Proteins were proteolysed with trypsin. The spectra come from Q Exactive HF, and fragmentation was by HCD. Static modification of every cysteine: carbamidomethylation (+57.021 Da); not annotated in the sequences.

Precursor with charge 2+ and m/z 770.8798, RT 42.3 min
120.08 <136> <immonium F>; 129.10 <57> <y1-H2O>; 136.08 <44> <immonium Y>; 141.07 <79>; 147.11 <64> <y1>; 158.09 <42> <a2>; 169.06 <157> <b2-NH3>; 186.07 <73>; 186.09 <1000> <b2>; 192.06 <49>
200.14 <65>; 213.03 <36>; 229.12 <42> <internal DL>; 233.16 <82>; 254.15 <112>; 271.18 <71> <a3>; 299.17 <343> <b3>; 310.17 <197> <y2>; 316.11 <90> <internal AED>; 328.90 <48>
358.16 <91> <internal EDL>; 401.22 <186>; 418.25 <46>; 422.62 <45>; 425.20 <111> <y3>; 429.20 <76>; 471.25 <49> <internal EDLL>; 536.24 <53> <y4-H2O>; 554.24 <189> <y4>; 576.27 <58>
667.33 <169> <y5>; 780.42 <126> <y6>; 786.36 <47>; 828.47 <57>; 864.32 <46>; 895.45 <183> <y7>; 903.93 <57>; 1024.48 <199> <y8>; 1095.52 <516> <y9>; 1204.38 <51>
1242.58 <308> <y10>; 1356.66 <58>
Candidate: ANLFAEDLLEDYK
Assignment confidence: 0.99
PTMs: none
Monoisotopic mass: 1539.7457 Da
Neutral mass: 1539.745 Da